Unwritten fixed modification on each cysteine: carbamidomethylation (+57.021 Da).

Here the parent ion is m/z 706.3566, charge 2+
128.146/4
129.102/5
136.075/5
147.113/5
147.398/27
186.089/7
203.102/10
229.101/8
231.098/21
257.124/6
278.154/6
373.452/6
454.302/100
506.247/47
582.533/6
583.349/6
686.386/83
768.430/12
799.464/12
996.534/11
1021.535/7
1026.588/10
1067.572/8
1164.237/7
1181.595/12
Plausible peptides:
- TENADLNAEPPLK | 99%
Elemental formula: C60H98N16O23
Error: -0.3 ppm
Source protein: [histone H4]-lysine(20) N-methyltransferase (LOC113502956, A0A7E5WK64)
Organism: Trichoplusia ni
Measured neutral mass: 1410.699 Da
Order not shown by the fragments: T1-E2, D5-L6, N7-A8, P10-L12
Peak labels: y1-18 (129.10); y1 (147.11); internal NA (186.09); a2 (203.10); b2 (231.10); y4 (454.30); y5 (583.35); y7 (768.43); y9 (996.53); y10 (1067.57)

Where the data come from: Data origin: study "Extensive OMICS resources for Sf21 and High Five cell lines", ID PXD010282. Species listed for the study: Spodoptera frugiperda and Trichoplusia ni. The sample: strain: High Five; material: cells; extract: tryptic peptides, high pH reversed-phase prefractionated; method: MaxQuant Andromeda peak list, HCD FTMS. Proteolysis was carried out with trypsin. Fragments with a clear isotope pattern were recalculated as singly charged ions.